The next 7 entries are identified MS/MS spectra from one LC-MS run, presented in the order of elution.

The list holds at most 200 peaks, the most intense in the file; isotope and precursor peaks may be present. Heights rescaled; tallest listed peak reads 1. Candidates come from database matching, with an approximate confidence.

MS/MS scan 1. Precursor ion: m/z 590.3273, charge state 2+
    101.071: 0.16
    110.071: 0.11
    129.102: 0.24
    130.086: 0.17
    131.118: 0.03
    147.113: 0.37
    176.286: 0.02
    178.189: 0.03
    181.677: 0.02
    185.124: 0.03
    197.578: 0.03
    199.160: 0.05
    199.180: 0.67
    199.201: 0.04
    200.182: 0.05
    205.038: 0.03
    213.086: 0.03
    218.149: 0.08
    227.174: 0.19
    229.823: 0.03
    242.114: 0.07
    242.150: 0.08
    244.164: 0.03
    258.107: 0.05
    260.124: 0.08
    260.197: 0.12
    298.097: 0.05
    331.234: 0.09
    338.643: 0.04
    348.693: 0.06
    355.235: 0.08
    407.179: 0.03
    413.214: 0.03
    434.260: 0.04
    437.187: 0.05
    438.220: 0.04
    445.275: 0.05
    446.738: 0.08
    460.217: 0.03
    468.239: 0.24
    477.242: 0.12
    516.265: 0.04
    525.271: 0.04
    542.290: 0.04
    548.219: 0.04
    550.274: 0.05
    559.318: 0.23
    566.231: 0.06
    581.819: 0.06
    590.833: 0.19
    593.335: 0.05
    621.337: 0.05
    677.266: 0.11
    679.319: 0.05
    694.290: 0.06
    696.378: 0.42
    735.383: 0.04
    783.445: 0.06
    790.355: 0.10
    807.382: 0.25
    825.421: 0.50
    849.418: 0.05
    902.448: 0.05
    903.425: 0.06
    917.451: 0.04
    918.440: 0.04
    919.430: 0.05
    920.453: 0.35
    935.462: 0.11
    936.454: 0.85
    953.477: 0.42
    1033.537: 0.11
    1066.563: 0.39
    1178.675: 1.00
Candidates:
1. LLQEHNNALK: high
Peak labels:
101.071,immonium Q
110.071,immonium H
129.102,y1-H2O+
130.086,y1-NH3+
147.113,y1+
199.180,a2+
200.182,a2+ isotope
227.174,b2+
242.150,LQ internal
258.107,QE internal
260.197,y2+
331.234,y3+
348.693,y6++
355.235,b3+
413.214,y7++
437.187,HNNA internal
445.275,y4+
468.239,y8-H2O++
477.242,y8++
525.271,y9-NH3++
542.290,y5-NH3+
559.318,y5+
581.819,precursor-NH3++
621.337,b5+
696.378,y6+
735.383,b6+
825.421,y7+
849.418,b7+
902.448,b8-H2O+
903.425,b8-NH3+
920.453,b8+
935.462,y8-H2O+
936.454,y8-NH3+
953.477,y8+
1033.537,b9+
1066.563,y9+

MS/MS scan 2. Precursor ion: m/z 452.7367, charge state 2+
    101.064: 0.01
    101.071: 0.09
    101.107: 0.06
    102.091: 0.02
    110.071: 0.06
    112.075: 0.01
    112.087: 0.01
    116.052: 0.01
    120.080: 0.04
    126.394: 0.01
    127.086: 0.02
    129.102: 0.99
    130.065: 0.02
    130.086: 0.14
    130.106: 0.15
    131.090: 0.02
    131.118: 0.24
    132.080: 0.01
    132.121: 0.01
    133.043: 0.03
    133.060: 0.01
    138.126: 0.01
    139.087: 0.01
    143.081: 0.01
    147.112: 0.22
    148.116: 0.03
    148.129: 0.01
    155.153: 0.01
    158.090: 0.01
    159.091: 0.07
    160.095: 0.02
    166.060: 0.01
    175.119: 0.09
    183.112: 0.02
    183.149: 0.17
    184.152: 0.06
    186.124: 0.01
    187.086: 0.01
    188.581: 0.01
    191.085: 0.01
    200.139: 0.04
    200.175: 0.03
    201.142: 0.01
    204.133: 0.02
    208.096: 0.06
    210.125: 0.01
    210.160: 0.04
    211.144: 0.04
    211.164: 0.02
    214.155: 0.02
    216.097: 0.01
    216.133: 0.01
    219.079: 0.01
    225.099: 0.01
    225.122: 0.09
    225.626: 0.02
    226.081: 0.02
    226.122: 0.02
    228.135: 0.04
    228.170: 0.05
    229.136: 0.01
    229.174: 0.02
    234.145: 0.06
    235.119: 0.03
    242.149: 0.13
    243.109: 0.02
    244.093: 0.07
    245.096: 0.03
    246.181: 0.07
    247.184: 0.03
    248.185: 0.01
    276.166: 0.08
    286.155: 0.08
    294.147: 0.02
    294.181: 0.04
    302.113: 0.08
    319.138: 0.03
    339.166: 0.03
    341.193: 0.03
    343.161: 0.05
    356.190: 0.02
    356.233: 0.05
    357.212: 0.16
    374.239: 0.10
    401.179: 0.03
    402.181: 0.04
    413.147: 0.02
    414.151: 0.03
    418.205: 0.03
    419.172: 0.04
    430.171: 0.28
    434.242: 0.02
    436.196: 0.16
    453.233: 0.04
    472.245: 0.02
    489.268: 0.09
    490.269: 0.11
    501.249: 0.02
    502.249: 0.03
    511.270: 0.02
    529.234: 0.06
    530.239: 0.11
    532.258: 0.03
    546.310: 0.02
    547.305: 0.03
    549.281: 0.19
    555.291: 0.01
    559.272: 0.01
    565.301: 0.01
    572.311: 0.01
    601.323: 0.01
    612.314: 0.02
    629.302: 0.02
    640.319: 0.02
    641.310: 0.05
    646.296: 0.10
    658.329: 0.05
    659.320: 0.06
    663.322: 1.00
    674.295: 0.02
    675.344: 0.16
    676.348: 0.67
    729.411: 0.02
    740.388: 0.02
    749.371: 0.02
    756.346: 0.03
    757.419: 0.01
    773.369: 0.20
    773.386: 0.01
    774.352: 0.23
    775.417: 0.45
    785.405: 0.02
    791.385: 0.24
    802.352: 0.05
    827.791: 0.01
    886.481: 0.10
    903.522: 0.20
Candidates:
1. LQNLC[Carbamidomethyl]TR: high
Peak labels:
101.071,immonium Q
112.087,immonium R-NH3
133.043,immonium C(cam)
158.090,y1-NH3+
175.119,y1+
214.155,a2+
225.122,b2-NH3+
242.149,b2+
276.166,y2+
339.166,b3-NH3+
356.190,b3+
419.172,y3-NH3+
436.196,y3+
532.258,y4-NH3+
549.281,y4+
629.302,b5+
646.296,y5-NH3+
663.322,y5+
773.369,y6-H2O+
774.352,y6-NH3+
791.385,y6+

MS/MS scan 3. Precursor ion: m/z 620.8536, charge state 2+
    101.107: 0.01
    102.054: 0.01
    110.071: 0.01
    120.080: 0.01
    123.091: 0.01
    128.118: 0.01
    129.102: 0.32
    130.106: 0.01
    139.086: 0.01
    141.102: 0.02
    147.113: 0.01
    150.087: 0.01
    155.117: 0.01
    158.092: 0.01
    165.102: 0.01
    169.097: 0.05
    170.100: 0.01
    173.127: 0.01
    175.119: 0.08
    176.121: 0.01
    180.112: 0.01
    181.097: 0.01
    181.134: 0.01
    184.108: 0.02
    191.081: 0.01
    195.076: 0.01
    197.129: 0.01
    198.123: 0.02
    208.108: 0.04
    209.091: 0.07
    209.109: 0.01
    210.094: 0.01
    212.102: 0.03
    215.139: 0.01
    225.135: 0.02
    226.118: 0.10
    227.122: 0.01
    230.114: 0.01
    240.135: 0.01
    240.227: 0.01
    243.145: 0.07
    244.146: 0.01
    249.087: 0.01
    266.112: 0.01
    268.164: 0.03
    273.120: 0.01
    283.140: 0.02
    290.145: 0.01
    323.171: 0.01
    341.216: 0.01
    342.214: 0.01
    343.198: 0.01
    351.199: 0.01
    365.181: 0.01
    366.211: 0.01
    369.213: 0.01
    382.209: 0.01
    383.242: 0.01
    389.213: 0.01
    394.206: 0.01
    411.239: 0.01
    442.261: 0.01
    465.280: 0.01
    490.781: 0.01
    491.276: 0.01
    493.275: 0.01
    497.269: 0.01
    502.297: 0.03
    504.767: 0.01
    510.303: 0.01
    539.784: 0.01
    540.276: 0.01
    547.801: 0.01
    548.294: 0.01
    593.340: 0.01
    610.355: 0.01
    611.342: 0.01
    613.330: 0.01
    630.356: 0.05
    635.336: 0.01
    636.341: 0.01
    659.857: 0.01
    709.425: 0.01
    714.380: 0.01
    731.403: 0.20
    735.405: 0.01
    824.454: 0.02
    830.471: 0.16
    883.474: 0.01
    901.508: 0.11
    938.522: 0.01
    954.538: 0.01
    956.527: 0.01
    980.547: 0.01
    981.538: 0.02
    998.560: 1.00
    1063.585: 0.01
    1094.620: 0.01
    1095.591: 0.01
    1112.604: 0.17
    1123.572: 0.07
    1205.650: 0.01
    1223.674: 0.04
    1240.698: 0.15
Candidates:
1. KNPAVTQLVDR: high
Peak labels:
101.107,a1+
141.102,PA-CO internal
158.092,y1-NH3+
169.097,PA internal
170.100,PA internal isotope
175.119,y1+
176.121,y1+ isotope
184.108,NP-CO internal
212.102,NP internal
225.135,b2-H2O+
226.118,b2-NH3+
227.122,b2-NH3+ isotope
230.114,TQ internal
243.145,b2+
244.146,b2+ isotope
268.164,PAV internal
273.120,y2-NH3+
283.140,NPA internal
290.145,y2+
323.171,b3-NH3+
341.216,QLV internal
343.198,TQL internal
369.213,PAVT internal
382.209,NPAV internal
389.213,y3+
394.206,b4-NH3+
490.781,y9-H2O++
491.276,y9-NH3++
493.275,b5-NH3+
497.269,PAVTQ internal
502.297,y4+
510.303,b5+
547.801,y10-H2O++
548.294,y10-NH3++
593.340,b6-H2O+
610.355,PAVTQL internal
613.330,y5-NH3+
630.356,y5+
714.380,y6-NH3+
731.403,y6+
830.471,y7+
901.508,y8+
980.547,y9-H2O+
981.538,y9-NH3+
998.560,y9+
1112.604,y10+
1240.698,precursor+

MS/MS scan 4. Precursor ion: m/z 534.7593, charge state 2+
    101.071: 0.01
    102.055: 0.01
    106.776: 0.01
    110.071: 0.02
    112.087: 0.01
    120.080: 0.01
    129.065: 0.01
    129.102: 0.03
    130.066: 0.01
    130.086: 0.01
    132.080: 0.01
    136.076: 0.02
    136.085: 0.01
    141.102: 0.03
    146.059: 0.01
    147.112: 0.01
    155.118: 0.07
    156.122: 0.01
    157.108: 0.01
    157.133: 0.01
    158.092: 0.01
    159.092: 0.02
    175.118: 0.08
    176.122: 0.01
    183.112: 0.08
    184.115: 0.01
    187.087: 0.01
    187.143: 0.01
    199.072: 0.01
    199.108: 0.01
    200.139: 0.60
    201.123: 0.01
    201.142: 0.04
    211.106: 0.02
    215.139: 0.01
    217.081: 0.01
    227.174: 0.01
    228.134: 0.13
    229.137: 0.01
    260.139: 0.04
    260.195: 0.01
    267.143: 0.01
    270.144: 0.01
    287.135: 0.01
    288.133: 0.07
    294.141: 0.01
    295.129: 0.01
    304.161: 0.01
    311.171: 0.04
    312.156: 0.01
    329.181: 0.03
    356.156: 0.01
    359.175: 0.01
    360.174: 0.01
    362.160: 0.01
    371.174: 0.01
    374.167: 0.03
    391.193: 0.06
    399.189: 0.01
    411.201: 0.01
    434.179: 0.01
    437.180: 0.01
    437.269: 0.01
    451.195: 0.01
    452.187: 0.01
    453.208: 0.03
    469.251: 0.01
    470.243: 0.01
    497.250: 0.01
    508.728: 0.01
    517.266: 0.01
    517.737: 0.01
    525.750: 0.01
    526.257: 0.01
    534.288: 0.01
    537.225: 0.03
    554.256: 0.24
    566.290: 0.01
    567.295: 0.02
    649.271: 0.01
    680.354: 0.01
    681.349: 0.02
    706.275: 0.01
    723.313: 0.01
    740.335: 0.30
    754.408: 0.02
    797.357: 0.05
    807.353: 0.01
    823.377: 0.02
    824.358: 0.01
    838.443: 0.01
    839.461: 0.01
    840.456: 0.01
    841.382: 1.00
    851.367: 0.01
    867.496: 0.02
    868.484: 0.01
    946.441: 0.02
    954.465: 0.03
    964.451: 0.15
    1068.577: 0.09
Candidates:
1. NITWYSER: high
Peak labels:
102.055,immonium E
112.087,immonium R-NH3
136.076,immonium Y
157.108,y1-H2O+
158.092,y1-NH3+
159.092,immonium W
175.118,y1+
176.122,y1+ isotope
187.143,IT-CO internal
199.072,SE-H2O internal
200.139,a2+
201.142,a2+ isotope
211.106,b2-NH3+
215.139,IT internal
217.081,SE internal
228.134,b2+
229.137,b2+ isotope
260.139,TW-CO internal
287.135,y2-NH3+
288.133,TW internal
304.161,y2+
311.171,b3-H2O+
312.156,b3-NH3+
329.181,b3+
362.160,y5-NH3++
374.167,y3-NH3+
391.193,y3+
437.180,WYS internal
451.195,TWY internal
497.250,b4-H2O+
525.750,precursor-H2O++
537.225,y4-NH3+
554.256,y4+
723.313,y5-NH3+
740.335,y5+
823.377,y6-H2O+
824.358,y6-NH3+
841.382,y6+
954.465,y7+

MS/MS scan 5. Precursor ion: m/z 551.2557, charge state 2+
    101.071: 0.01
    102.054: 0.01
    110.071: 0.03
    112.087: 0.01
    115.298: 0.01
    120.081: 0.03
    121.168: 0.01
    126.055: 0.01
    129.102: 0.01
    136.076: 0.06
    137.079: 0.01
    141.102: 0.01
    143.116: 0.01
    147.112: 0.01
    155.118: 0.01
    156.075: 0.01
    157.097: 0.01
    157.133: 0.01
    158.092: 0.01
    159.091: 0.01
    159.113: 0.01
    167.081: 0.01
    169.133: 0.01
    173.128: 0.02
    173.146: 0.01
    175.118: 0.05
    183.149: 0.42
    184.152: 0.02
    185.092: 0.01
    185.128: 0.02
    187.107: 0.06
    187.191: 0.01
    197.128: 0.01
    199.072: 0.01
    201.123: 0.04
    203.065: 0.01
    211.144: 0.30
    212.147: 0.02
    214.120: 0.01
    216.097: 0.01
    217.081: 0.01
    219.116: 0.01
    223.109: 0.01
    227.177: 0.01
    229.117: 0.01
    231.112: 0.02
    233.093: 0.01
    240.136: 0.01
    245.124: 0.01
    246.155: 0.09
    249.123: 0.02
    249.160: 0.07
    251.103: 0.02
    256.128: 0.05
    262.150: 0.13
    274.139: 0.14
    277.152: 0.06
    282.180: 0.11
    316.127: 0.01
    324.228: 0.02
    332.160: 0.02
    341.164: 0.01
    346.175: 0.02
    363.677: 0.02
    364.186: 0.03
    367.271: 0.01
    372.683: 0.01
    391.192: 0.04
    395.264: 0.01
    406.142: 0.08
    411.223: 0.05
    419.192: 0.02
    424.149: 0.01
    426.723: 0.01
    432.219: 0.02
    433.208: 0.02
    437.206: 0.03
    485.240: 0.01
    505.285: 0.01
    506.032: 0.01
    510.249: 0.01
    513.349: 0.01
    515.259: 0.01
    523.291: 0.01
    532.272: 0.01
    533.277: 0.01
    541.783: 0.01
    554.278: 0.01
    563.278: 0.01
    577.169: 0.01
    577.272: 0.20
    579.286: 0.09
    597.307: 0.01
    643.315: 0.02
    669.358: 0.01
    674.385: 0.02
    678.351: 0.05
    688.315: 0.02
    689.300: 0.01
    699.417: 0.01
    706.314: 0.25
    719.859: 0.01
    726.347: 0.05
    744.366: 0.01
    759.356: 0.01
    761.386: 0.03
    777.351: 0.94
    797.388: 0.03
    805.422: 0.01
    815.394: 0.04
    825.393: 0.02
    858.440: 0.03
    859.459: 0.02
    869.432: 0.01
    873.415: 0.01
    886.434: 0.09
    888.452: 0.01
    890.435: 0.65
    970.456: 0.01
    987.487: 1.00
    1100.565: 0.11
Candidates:
1. EFM[Oxidation]VFADAR: fairly high
Peak labels:
102.054,a1+
112.087,immonium R-NH3
120.081,immonium F
158.092,y1-NH3+
175.118,y1+
246.155,y2+
249.123,a2+
406.142,b3-H2O+
424.149,b3+
432.219,y4+
579.286,y5+
678.351,y6+
825.393,y7+

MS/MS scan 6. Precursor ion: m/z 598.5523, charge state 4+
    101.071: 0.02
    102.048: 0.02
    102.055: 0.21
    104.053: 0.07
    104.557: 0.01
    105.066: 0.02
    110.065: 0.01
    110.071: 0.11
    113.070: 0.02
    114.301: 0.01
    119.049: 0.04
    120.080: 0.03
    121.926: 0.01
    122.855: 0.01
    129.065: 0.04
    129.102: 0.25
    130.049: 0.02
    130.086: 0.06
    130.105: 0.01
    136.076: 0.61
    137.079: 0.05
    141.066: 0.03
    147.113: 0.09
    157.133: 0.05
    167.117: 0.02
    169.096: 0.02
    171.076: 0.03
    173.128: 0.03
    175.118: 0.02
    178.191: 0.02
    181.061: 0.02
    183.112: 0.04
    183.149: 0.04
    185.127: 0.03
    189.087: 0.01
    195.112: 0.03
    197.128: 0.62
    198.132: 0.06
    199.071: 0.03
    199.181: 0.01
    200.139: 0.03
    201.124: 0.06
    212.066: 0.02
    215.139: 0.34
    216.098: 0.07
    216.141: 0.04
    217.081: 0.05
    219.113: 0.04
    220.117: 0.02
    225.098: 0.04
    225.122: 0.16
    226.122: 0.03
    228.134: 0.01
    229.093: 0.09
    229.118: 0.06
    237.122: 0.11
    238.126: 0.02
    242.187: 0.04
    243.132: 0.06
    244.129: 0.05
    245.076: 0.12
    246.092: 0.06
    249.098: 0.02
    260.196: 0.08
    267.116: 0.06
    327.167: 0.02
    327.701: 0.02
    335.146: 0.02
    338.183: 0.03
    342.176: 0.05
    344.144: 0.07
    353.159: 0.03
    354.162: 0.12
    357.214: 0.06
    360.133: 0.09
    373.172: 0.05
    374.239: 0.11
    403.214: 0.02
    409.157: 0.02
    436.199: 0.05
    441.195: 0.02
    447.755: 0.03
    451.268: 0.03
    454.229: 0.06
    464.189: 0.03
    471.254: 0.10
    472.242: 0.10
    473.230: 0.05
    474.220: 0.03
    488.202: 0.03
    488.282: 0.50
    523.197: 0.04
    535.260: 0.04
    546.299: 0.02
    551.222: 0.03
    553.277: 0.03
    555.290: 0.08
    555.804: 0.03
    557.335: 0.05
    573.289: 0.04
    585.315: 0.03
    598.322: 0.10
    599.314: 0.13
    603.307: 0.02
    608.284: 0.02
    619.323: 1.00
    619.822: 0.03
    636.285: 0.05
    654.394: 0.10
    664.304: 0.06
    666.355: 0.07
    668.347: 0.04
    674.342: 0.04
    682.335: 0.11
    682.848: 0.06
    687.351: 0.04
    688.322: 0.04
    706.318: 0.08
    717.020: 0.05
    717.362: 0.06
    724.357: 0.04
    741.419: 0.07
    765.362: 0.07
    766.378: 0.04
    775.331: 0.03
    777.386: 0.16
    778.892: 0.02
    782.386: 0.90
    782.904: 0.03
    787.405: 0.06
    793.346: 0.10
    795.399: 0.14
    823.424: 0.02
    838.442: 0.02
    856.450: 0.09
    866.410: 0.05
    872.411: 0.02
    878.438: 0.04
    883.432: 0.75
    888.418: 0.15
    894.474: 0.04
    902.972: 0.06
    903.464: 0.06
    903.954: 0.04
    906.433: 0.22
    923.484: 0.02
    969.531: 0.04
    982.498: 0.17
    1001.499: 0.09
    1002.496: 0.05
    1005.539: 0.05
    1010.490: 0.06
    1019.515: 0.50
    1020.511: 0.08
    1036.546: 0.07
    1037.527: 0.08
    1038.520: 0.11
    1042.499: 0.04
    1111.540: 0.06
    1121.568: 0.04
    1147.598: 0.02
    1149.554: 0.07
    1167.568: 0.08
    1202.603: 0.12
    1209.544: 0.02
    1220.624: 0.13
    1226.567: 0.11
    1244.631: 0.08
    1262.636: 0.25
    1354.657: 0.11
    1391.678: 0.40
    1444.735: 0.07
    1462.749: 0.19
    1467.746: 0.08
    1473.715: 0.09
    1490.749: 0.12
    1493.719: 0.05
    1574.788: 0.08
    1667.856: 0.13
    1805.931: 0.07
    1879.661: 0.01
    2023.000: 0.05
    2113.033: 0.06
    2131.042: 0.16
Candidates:
1. ELESQHSILKDEVTYMNNLK: high
Peak labels:
101.071,immonium Q
102.055,a1+
104.053,immonium M
110.071,immonium H
129.102,y1-H2O+
130.086,y1-NH3+
130.105,y1-H2O+ isotope
136.076,immonium Y
137.079,immonium Y isotope
147.113,y1+
173.128,SI-CO internal
183.112,SI-H2O internal
189.087,ES-CO internal
199.071,ES-H2O internal
200.139,NL-CO internal
201.124,SI internal
215.139,a2+
216.098,SQ internal
216.141,a2+ isotope
217.081,ES internal
225.098,HS internal
225.122,b2-H2O+
228.134,NL internal
229.093,NN internal
229.118,EV internal
242.187,y2-H2O+
243.132,b2+
244.129,KD internal
245.076,DE internal
246.092,MN internal
260.196,y2+
338.183,HSI internal
342.176,NNL internal
344.144,DEV internal
354.162,b3-H2O+
357.214,y3-NH3+
360.133,MNN internal
373.172,KDE internal
374.239,y3+
441.195,b4-H2O+
451.268,HSIL internal
471.254,y4-NH3+
472.242,KDEV internal
488.282,y4+
523.197,YMNN internal
619.323,y5+
706.318,b6-H2O+
717.020,y18+++
765.362,y6-NH3+
782.386,y6+
793.346,b7-H2O+
866.410,y7-NH3+
883.432,y7+
902.972,y15++
906.433,b8-H2O+
982.498,y8+
1001.499,y17-H2O++
1019.515,b9-H2O+
1020.511,b9-H2O+ isotope
1037.527,b9+
1111.540,y9+
1147.598,b10-H2O+
1209.544,y10-NH3+
1226.567,y10+
1262.636,b11-H2O+
1354.657,y11+
1391.678,b12-H2O+
1467.746,y12+
1490.749,b13-H2O+
1667.856,y14+
2131.042,y18-H2O+

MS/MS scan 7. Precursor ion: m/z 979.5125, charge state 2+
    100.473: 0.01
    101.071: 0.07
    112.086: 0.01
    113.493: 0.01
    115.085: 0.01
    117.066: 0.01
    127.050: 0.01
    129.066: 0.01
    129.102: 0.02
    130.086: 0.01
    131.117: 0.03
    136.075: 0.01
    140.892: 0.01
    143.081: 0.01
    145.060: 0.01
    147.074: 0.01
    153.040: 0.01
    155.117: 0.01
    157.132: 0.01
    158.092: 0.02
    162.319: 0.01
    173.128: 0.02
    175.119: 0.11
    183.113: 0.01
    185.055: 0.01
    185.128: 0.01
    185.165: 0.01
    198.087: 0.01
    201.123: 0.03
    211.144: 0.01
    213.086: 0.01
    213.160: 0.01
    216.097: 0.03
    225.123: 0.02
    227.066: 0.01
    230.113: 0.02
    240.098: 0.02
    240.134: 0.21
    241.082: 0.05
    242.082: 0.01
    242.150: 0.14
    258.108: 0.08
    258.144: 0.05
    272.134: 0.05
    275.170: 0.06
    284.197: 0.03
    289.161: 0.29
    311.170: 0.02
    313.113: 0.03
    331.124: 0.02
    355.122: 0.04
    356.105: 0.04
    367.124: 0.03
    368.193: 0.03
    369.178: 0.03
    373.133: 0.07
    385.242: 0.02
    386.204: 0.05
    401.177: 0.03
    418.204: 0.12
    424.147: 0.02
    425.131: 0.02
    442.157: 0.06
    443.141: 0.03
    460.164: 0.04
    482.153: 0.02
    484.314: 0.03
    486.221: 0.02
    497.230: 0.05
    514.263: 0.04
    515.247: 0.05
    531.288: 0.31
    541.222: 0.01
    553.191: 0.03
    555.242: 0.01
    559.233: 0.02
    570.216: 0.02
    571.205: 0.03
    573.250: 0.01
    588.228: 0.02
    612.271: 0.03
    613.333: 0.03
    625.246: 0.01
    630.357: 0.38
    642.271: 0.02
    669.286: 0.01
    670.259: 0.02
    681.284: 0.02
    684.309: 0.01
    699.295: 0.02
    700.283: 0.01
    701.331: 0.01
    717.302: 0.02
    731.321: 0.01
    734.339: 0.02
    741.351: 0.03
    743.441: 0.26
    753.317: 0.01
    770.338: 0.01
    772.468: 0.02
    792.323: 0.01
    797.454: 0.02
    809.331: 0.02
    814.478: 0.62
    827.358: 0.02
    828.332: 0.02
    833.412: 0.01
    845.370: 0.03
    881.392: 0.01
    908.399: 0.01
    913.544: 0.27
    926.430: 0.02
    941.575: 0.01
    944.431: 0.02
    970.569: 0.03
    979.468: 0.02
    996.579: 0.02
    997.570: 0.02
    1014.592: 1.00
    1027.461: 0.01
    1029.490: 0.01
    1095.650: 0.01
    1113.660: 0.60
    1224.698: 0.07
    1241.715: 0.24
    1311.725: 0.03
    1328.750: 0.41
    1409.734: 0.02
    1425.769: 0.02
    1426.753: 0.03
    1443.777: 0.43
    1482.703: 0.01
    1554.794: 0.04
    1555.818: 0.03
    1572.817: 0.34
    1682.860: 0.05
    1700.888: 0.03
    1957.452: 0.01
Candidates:
1. GSLQEDSQVTVAIVLENR: high
Peak labels:
101.071,immonium Q
112.086,immonium R-NH3
117.066,a2+
127.050,b2-H2O+
145.060,b2+
157.132,AI-CO internal
158.092,y1-NH3+
173.128,SL-CO internal
175.119,y1+
183.113,SL-H2O internal
185.128,AI internal
185.165,IV-CO internal
198.087,SQ-H2O internal
201.123,SL internal
213.160,IV internal
216.097,SQ internal
230.113,QE-CO internal
240.098,QE-H2O internal
240.134,b3-H2O+
242.150,LQ internal
258.108,QE internal
258.144,b3+
272.134,y2-NH3+
284.197,VAI internal
289.161,y2+
313.113,DSQ-H2O internal
331.124,DSQ internal
355.122,QED-H2O internal
368.193,b4-H2O+
369.178,b4-NH3+
373.133,QED internal
385.242,TVAI internal
386.204,b4+
401.177,y3-NH3+
418.204,y3+
460.164,QEDS internal
486.221,LQED internal
497.230,b5-H2O+
514.263,y4-NH3+
515.247,b5+
531.288,y4+
613.333,y5-NH3+
630.357,y5+
699.295,b7-H2O+
700.283,b7-NH3+
717.302,b7+
743.441,y6+
797.454,y7-NH3+
814.478,y7+
827.358,b8-H2O+
828.332,b8-NH3+
845.370,b8+
913.544,y8+
926.430,b9-H2O+
944.431,b9+
996.579,y9-H2O+
997.570,y9-NH3+
1014.592,y9+
1027.461,b10-H2O+
1095.650,y10-H2O+
1113.660,y10+
1224.698,y11-NH3+
1241.715,y11+
1311.725,y12-NH3+
1328.750,y12+
1409.734,b14-H2O+
1425.769,y13-H2O+
1426.753,y13-NH3+
1443.777,y13+
1554.794,y14-H2O+
1572.817,y14+
1682.860,y15-H2O+
1700.888,y15+

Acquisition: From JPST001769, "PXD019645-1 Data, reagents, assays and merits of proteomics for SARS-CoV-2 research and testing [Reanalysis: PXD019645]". For digestion, trypsin was used. Spectra were acquired on Orbitrap Fusion Lumos.